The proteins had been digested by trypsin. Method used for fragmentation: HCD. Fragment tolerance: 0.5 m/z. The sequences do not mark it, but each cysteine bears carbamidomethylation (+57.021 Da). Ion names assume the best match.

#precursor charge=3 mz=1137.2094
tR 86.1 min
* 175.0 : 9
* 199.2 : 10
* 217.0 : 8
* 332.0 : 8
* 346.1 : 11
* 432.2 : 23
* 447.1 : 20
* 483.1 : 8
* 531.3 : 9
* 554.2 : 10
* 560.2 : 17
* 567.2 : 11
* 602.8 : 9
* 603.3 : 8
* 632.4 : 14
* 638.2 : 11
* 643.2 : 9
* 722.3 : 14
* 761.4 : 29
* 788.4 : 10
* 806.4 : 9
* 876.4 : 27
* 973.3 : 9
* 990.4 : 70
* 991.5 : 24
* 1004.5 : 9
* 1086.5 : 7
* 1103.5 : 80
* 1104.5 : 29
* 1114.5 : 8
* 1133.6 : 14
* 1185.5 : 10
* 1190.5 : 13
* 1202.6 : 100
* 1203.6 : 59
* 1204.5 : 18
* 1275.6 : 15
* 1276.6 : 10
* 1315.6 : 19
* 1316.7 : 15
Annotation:
ion	m/z
y1	175.0
b2	199.2
b3	346.1
y3	432.2
y4	531.3
b10^2+	567.2
b11^2+	602.8
y5	632.4
b12^2+	638.2
b6	722.3
y6	761.4
y7 or b8	876.4
y8-NH3	973.3
y8	990.4
y8 iso1	991.5
b9	1004.5
y9-NH3	1086.5
y9	1103.5
b10	1133.6
y10-NH3	1185.5
y10	1202.6
b12	1275.6
b12 iso1	1276.6
y11	1315.6
y11 iso1	1316.7
Candidate: VVFTDCPGQEAALLTDDDFIVLNDETVQER [0.99]
Mass error: +0.9 ppm; Intensity explained: 71%; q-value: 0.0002; Order not fixed by the main ion series: T4-C6, P7-Q9, L13-F19, N23-D24, Q28-E29